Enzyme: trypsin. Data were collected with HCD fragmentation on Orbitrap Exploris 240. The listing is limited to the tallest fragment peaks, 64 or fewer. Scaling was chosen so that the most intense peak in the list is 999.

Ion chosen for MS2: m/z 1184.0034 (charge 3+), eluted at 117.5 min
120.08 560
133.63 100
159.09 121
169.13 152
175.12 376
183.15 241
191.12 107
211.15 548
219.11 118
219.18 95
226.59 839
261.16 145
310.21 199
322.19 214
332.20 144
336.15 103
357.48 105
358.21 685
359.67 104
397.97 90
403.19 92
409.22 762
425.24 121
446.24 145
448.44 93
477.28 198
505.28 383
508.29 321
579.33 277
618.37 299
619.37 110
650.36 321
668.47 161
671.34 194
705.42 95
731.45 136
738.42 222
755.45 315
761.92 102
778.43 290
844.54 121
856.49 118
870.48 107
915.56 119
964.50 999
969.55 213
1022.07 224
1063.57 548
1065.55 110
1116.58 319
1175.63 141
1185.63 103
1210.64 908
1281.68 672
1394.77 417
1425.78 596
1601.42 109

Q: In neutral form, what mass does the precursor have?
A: Evaluating 3 × (m/z − 1.00728) gives 3548.988 Da.

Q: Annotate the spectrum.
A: 175.12 -> y1 +R | 322.19 -> y2 +F | 409.22 -> y3 +S | 508.29 -> y4 +V | 579.33 -> y5 +A | 650.36 -> y6 +A | 778.43 -> y7 +Q | 964.50 -> y8 +W | 1063.57 -> y9 +V | 1210.64 -> y10 +F | 1281.68 -> y11 +A | 1394.77 -> y12 +L | 219.11 -> b2 +AF | 332.20 -> b3 +L | 446.24 -> b4 +N | 755.45 -> b7 +PIV | 870.48 -> b8 +D | 969.55 -> b9 +V | 1116.58 -> b10 +M[+15.9949] | 1425.78 -> b13 +PVI | 738.42 -> b7-NH3 | 191.12 -> a2 | 183.15 -> int. PI-CO | 211.15 -> int. PI | 261.16 -> int. FL | 310.21 -> int. PIV | 358.21 -> int. PLF | 425.24 -> int. PIVD | 505.28 -> int. PLFF | 618.37 -> int. PLFFL | 671.34 -> int. PIVDVM[+15.9949] | 731.45 -> int. PLFFLL | 120.08 -> imm. F | 159.09 -> imm. W

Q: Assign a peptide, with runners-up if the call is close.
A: AFLNPIVDVM[+15.9949]PVIPLFFLLLAFVWQAAVSFR (near certain, 99%)

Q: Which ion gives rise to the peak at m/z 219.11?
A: Identity of m/z 219.11: b2 - the first 2 residues (AF), charge 1+.

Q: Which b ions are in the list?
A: b2, b3, b4, b7, b8, b9, b10 and b13.